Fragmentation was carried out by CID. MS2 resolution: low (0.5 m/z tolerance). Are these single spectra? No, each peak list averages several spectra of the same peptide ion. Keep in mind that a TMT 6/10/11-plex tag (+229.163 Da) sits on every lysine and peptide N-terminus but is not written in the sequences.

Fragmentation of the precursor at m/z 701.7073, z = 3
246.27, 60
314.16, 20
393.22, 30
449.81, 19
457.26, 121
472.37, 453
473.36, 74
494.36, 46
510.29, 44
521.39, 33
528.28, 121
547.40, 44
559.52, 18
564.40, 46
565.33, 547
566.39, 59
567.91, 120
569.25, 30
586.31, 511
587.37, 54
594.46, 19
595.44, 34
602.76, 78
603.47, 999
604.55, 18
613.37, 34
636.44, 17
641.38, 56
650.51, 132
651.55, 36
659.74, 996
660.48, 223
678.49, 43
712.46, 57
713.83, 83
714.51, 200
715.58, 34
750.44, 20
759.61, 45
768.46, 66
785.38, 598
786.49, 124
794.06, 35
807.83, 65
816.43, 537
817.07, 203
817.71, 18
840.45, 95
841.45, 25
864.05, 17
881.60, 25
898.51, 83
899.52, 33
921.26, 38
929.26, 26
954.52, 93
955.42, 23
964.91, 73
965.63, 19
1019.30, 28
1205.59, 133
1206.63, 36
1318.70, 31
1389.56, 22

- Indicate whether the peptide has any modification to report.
  Modifications to report: none.

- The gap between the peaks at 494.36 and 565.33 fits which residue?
  The spacing comes out at 70.97. That corresponds to alanine (A), residue mass 71.04.

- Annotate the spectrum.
  y_2: 246.27
b_1: 393.22
y_4: 472.37
y_4+i: 473.36
b_2: 494.36
b_3-H2O: 547.40
b_3: 565.33
b_3+i: 566.39
b_8^2: 567.91
y_5-NH3: 569.25
y_5: 586.31
y_5+i: 587.37
b_9^2: 603.47
a_4: 650.51
b_10^2: 659.74
b_4: 678.49
y_13^2: 713.83
y_6: 714.51
y_6+i: 715.58
b_12^2: 759.61
y_7-NH3: 768.46
y_7: 785.38
y_7+i: 786.49
b_13^2: 816.43
y_8: 898.51
y_8+i: 899.52
b_9: 1205.59
b_9+i: 1206.63
b_10: 1318.70

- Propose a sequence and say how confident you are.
  YTALPPFDAIAQNPEAR
Conf.: confident, 99%
Other possibilities: none

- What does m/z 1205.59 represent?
  The ion b_9 accounts for m/z 1205.59: the first 9 residues (YTALPPFDA), charge 1+.

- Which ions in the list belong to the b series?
  b1, b2, b3, b4, b8, b9, b10, b12 and b13.